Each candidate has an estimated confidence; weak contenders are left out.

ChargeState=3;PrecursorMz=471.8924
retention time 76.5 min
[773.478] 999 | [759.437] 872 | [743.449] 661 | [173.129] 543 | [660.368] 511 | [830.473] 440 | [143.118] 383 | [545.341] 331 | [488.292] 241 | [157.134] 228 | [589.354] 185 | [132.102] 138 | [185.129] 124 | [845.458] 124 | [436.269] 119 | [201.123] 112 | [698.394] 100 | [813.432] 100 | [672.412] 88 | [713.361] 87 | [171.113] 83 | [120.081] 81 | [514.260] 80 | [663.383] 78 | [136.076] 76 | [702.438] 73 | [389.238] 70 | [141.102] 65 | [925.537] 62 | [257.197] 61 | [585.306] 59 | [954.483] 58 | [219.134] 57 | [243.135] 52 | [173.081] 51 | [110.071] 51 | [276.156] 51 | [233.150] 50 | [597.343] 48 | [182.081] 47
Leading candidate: FIHTDPSRFMY
Probability: 60%
Observed mass: 1412.655 Da
Peak identities: 110.071 -> H immonium | 120.081 -> F immonium | 136.076 -> Y immonium | 182.081 -> y1 | 954.483 -> b8

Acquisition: The specimen is from Homo sapiens. Sample conditions: material: primary tumor tissue (colon); clinical group: gastrointestinal stromal tumor; extract: HLA class I peptides (W6/32 immunoprecipitation). Take into account that no protease digestion was applied to these peptides. Spectrometer: Orbitrap Ascend.